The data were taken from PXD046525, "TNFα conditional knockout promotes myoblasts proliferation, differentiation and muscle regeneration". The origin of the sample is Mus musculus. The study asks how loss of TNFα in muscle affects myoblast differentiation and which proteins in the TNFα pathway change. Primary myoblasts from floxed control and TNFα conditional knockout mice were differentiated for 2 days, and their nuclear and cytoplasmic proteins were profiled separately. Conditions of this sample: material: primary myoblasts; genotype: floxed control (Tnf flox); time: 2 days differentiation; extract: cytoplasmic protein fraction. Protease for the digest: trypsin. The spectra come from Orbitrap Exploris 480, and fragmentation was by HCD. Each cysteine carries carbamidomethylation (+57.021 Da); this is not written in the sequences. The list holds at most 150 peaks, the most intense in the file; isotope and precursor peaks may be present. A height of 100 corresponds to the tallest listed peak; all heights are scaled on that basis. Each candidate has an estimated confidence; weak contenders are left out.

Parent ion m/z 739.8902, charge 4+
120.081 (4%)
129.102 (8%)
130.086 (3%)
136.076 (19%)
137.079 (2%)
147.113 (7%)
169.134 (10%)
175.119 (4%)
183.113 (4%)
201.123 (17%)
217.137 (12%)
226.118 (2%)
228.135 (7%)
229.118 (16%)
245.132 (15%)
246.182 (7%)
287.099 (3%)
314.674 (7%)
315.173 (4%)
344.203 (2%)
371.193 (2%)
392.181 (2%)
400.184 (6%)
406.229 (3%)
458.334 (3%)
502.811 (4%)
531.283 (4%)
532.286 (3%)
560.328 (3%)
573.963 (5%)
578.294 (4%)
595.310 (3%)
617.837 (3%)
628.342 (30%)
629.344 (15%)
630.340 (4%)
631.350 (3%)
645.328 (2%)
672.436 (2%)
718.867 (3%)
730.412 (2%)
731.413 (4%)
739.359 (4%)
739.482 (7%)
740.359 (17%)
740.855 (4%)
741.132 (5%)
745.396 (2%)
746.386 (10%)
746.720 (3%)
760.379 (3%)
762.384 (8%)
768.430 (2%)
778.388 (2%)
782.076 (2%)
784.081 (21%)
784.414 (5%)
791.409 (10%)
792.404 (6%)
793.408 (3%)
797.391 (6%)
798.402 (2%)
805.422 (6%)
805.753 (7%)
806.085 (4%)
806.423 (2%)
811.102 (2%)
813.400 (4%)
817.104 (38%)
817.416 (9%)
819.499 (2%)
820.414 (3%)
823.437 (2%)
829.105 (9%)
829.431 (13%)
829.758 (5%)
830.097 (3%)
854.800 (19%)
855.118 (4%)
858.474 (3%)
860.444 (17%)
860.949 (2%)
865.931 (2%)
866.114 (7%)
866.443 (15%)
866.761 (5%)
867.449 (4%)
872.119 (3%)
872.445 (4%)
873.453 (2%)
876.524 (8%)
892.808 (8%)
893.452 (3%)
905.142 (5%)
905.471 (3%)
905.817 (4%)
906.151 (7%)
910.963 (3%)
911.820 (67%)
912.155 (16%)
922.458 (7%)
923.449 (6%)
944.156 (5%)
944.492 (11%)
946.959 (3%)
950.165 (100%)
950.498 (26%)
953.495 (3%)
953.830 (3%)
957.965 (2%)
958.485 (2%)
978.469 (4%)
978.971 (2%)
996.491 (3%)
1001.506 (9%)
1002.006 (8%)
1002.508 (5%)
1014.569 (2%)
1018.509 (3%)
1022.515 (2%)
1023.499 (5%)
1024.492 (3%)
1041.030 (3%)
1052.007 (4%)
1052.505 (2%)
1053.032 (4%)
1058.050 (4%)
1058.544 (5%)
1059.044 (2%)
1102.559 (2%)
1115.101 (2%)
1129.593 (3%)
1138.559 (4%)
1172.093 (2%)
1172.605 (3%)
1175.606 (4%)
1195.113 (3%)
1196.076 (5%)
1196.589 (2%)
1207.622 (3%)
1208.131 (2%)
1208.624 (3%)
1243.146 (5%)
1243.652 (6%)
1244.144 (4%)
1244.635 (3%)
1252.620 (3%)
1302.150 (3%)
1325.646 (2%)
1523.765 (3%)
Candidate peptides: {"LMVQAADLLSAIHTSLHHGIQAQN(deam)GTTK": "medium, 80%", "something else": "very low, 20%"}
Explained peaks: {"129.102": "y1-H2O", "130.086": "y1-NH3", "147.113": "y1", "217.137": "a2", "245.132": "b2", "344.203": "b3", "406.229": "y4", "578.294": "y11++", "746.386": "b21+++", "746.720": "b21+++ isotope", "797.391": "y15++", "805.422": "y23+++", "805.753": "y23+++ isotope", "806.085": "y23+++ 2nd isotope", "806.423": "y23+++ 3rd isotope", "829.105": "y24+++", "865.931": "y16++", "922.458": "y17++", "1001.506": "y19++", "1002.006": "y19++ isotope", "1002.508": "y19++ 2nd isotope", "1018.509": "y10", "1058.050": "y20++", "1058.544": "y20++ isotope", "1059.044": "y20++ 2nd isotope", "1138.559": "y11-NH3", "1172.093": "y22++", "1207.622": "y23++", "1208.131": "y23++ isotope", "1208.624": "y23++ 2nd isotope", "1243.146": "y24++", "1243.652": "y24++ isotope", "1244.144": "y24++ 2nd isotope", "1244.635": "y24++ 3rd isotope"}